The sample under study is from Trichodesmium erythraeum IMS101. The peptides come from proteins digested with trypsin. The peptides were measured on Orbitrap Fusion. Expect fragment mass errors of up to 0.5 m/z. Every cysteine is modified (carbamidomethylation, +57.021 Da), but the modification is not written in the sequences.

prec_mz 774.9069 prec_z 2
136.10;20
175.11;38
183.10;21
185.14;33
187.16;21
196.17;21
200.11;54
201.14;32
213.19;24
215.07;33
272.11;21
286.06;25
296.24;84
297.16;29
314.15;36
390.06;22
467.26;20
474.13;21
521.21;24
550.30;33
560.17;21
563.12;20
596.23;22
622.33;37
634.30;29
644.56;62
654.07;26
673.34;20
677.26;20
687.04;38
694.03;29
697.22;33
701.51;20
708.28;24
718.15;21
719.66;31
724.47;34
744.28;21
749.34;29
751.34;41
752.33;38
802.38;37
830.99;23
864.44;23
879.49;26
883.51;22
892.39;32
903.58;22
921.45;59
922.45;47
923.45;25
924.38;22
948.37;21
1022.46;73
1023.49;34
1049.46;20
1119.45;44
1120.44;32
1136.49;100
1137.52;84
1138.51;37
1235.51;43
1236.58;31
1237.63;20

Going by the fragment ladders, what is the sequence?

The uncharged mass of the precursor at m/z 774.9069 (2+) is 1547.799 Da.

y series | from C-terminus | start H2O + H+ (19.018):
y1 175.11: +156.09 = R
y(n) 390.06: +214.95 = perhaps K/Q + S, or N + T (order unknown)
y(n) 521.21: +131.15 = M
y(n) 622.33: +101.12 = T
y(n) 751.34: +129.01 = E
y(n) 864.44: +113.10 = L/I
y(n) 921.45: +57.01 = G
y(n) 1022.46: +101.01 = T
y(n) 1136.49: +114.03 = N
y(n) 1235.51: +99.02 = V
From: last y ion; to: whole peptide (MH+); difference: 313.30 = an unassigned stretch

Combined: (313.30 Da)VNTGLETM(214.95 Da)R. These steps give only the mass of each gap. L = Leu or Ile.

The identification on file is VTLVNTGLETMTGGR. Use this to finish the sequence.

313.30 = VTL (calculated 313.200)
214.95 = TGG (calculated 215.091)
Calculated mass 1547.798 Da; observed 1547.799 Da.

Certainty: 0.99
Annotation: {"y11": 1136.49, "b3-H2O": 296.24, "y11 M+1": 1137.52, "y10": 1022.46, "y9": 921.45, "y12": 1235.51, "y7": 751.34, "y1": 175.11, "y6": 622.33, "b3": 314.15, "y10 M+1": 1023.49, "y12 M+1": 1236.58, "a3": 286.06, "y5": 521.21, "y8": 864.44, "y4": 390.06, "y3-NH3": 272.11, "b2-H2O": 183.10}